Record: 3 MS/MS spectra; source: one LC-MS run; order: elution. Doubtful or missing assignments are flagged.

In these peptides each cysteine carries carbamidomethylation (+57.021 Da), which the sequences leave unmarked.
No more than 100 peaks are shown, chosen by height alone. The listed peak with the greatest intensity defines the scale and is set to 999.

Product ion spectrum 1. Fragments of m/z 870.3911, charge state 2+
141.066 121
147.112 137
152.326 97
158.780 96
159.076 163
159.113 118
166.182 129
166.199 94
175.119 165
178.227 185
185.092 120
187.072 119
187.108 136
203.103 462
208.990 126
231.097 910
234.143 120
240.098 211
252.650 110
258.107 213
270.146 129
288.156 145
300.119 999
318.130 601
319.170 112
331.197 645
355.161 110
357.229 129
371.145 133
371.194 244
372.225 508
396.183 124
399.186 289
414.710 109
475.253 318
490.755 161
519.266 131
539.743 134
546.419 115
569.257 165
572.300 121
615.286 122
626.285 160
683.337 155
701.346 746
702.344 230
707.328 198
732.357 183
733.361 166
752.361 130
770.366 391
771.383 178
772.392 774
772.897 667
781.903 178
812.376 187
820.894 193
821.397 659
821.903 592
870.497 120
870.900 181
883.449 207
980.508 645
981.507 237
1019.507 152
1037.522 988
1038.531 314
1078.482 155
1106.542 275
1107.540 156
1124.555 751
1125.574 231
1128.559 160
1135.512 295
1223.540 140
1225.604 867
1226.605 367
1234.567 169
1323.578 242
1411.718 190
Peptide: TESVTSGPLS[Phospho]PEGSPSK
Estimated probability: 0.99
Bond coverage: 10 of 16
Protein match: Beta-adducin (Add2, Q9QYB8)
Protein positions: 683-699
Residues whose order the peaks leave open: T1-E2, T5-S6, P8-S10, P11-E12, G13-S14
Assigned peaks: 147.112 is y1 | 159.076 is int(EG-CO) | 159.113 is int(SV-CO) | 185.092 is int(SP) | 187.072 is int(EG) | 187.108 is int(SV) | 203.103 is a2 | 231.097 is b2 | 234.143 is y2 | 270.146 is int(SVT-H2O) | 288.156 is int(SVT) | 300.119 is b3-H2O | 318.130 is b3 | 331.197 is y3 | 399.186 is b4-H2O | 475.253 is y5 | 490.755 is y10-H3PO4^2 | 519.266 is y11-H3PO4^2 | 539.743 is y10^2 | 683.337 is y7-H2O | 701.346 is y7 | 702.344 is y7 13C | 770.366 is y8-H3PO4 | 821.397 is prec-H3PO4^2 | 821.903 is prec-H3PO4^2 13C | 883.449 is y9-H3PO4 | 980.508 is y10-H3PO4 | 981.507 is y10-H3PO4 13C | 1037.522 is y11-H3PO4 | 1038.531 is y11-H3PO4 13C | 1078.482 is y10 | 1124.555 is y12-H3PO4 | 1135.512 is y11 | 1225.604 is y13-H3PO4 | 1226.605 is y13-H3PO4 13C | 1323.578 is y13 | 1411.718 is y15-H3PO4

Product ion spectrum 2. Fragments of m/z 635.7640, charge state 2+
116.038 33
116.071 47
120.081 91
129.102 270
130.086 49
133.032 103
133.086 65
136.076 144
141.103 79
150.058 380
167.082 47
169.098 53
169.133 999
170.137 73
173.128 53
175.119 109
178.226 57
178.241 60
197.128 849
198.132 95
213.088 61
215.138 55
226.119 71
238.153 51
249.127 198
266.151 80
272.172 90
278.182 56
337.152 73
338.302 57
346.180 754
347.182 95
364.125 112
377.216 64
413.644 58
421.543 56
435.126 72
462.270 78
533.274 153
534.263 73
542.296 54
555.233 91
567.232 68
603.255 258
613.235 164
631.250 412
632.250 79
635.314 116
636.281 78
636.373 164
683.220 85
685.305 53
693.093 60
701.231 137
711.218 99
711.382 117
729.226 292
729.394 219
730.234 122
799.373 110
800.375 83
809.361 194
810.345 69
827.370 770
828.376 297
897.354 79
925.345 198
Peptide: S[Phospho]PTS[Phospho]PVPVPVM
Estimated probability: 0.80
Lower-ranked matches: S[Phospho]PT[Phospho]SPVPVPVM (prob. 0.15)
Positional isomers that this scan does not fully resolve.
Protein match: Protein kinase C gamma type (Prkcg, P63318)
Protein positions: 687-697
Assigned peaks for the first candidate: 150.058 is y1 | 167.082 is b2-H3PO4 | 249.127 is y2 | 346.180 is y3 | 347.182 is y3 13C | 364.125 is int(S[Phospho]PV) | 435.126 is b4-H3PO4 | 542.296 is y5 | 631.250 is b6-H3PO4 | 632.250 is b6-H3PO4 13C | 701.231 is a6 | 711.218 is b6-H2O | 729.226 is b6 | 730.234 is b6 13C | 827.370 is b8-H3PO4 | 828.376 is b8-H3PO4 13C | 897.354 is a8 | 925.345 is b8

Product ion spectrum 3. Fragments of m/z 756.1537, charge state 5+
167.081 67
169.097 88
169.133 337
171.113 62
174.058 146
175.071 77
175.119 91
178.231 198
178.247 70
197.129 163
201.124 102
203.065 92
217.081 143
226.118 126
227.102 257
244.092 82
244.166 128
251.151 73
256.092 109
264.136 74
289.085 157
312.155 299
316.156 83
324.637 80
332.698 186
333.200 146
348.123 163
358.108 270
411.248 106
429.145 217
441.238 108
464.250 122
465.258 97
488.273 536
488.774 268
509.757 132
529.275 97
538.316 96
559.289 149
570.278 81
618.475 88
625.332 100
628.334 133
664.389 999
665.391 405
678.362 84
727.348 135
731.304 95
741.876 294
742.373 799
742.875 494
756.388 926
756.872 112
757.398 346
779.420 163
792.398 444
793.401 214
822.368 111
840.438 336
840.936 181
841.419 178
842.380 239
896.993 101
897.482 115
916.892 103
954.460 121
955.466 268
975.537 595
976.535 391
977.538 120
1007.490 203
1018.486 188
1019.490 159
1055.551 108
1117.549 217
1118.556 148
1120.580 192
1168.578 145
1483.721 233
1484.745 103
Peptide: [Acetyl]-MDS[Phospho]ASQDINLNSPNKGVLSDFMTDVPVDPGVVHR
Estimated probability: 0.35
Lower-ranked matches: [Acetyl]-MDSASQDINLNS[Phospho]PNKGVLSDFMTDVPVDPGVVHR (prob. 0.35); [Acetyl]-MDSASQDINLNSPNKGVLS[Phospho]DFMTDVPVDPGVVHR (prob. 0.05); something else (prob. 0.25)
Positional isomers that this scan does not fully resolve.
Assigned peaks for the first candidate: 174.058 is b1 | 175.119 is y1 | 289.085 is b2 | 312.155 is int(DVP) | 332.698 is y6^2 | 333.200 is y6^2 13C | 348.123 is int(MTD) | 358.108 is b3-H3PO4 | 411.248 is y3 | 429.145 is b4-H3PO4 | 488.273 is y9^2 | 488.774 is y9^2 13C | 664.389 is y6 | 665.391 is y6 13C | 779.420 is y7 | 975.537 is y9 | 976.535 is y9 13C | 977.538 is y9 13C2

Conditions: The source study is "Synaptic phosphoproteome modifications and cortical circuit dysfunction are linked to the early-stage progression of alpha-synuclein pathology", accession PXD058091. The sample was prepared from Mus musculus. The protein sample was treated with trypsin for digestion. Precursors were fragmented using HCD; instrument: Orbitrap Fusion Lumos.